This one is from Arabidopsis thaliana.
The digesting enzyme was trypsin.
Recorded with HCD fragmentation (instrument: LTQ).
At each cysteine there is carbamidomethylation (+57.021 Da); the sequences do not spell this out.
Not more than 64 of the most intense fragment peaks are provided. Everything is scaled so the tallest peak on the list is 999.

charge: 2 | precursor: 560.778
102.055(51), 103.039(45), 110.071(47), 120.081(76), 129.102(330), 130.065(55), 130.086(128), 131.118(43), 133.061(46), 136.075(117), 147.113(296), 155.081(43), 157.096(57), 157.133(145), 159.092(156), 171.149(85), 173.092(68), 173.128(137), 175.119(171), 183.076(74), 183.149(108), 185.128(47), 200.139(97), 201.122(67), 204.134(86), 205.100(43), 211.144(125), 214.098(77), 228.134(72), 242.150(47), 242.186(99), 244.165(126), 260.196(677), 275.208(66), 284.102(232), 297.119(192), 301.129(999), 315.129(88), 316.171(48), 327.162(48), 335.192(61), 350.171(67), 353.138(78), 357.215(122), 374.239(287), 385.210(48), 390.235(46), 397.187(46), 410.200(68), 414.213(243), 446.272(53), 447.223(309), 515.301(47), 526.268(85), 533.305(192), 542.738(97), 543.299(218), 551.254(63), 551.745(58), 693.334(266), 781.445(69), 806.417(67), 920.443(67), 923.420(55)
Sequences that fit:
  EANLCSSAIR (almost certain)
Formula: C44H77N15O17S
Intensity explained: 16%
Bond coverage: 5 of 9
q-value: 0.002
Residues whose order the peaks leave open: E1-N3, S7-I9
Marked peaks:
175.119,y1
446.272,y4
533.305,y5
693.334,y6
806.417,y7
315.129,b3
183.076,b2-H2O
297.119,b3-H2O
410.200,b4-H2O
102.055,a1
173.092,a2